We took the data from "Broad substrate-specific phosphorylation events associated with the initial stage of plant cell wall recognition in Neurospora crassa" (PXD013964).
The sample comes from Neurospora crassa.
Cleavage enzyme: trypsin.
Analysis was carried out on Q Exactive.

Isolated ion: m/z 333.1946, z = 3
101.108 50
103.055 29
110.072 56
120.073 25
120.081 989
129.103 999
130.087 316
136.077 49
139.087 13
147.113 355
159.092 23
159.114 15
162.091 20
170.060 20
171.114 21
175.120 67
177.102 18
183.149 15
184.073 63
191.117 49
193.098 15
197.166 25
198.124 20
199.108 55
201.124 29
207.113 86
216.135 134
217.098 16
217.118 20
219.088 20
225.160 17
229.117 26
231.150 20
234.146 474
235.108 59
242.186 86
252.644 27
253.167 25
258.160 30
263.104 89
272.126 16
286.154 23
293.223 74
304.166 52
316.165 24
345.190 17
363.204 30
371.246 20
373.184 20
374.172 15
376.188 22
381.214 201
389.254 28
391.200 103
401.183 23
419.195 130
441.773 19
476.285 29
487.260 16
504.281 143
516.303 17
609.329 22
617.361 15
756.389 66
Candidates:
1. LKFDIFSK (prob. 0.99)
Modifications: none
Elemental formula: C49H76N10O12
Calculated mass: 996.5644 Da
Share of listed intensity explained: 80%
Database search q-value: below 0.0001
Protein's organism: Neurospora crassa
Measured neutral mass: 996.562 Da
Stretches of unproven order: L1-K2
Peak assignments: 129.103 -> y1-H2O; 120.081 -> Imm-F; 234.146 -> y2; 147.113 -> y1; 130.087 -> y1-NH3; 381.214 -> y3; 504.281 -> b4; 216.135 -> y2-H2O; 391.200 -> int. KFD; 263.104 -> int. FD; 207.113 -> int. FS-CO; 242.186 -> b2; 756.389 -> y6; 235.108 -> int. FS; 101.108 -> Imm-K; 363.204 -> y3-H2O; 476.285 -> y4-H2O; 201.124 -> int. DI-CO; 389.254 -> b3; 252.644 -> b4²⁺; 229.117 -> int. DI; 376.188 -> int. FDI; 609.329 -> y5; 217.118 -> y2-NH3; 371.246 -> b3-H2O; 225.160 -> b2-NH3; 487.260 -> b4-NH3; 217.098 -> int. FS-H2O; 617.361 -> b5